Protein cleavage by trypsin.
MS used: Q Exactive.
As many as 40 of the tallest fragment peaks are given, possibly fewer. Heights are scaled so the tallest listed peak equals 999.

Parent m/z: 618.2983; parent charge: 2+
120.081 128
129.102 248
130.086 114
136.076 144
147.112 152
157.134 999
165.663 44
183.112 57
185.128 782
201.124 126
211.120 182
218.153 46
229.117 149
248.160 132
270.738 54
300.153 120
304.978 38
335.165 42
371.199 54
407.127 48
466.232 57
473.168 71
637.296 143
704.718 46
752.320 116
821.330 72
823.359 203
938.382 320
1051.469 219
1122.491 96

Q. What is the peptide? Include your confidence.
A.
- IALDADGNW[+31.9898]TK (high, 90%)

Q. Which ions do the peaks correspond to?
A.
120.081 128 none
129.102 248 y1-H2O
130.086 114 y1-NH3
136.076 144 none
147.112 152 y1
157.134 999 a2
165.663 44 none
183.112 57 none
185.128 782 b2
201.124 126 int LD-CO
211.120 182 none
218.153 46 none
229.117 149 int LD
248.160 132 y2
270.738 54 none
300.153 120 int ALD
304.978 38 none
335.165 42 none
371.199 54 none
407.127 48 none
466.232 57 y3
473.168 71 none
637.296 143 y5
704.718 46 none
752.320 116 y6
821.330 72 none
823.359 203 y7
938.382 320 y8
1051.469 219 y9
1122.491 96 y10

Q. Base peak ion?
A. The identity of the m/z 157.134 peak is a2: the first 2 residues (IA), charge 1+, minus CO.

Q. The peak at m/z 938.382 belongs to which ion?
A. The signal at m/z 938.382 corresponds to y8, namely the last 8 residues (DADGNWTK), charge 1+.

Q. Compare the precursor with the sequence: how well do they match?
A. The calculated m/z is 618.2988, so the error is -0.8 ppm.

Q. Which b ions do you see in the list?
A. b2.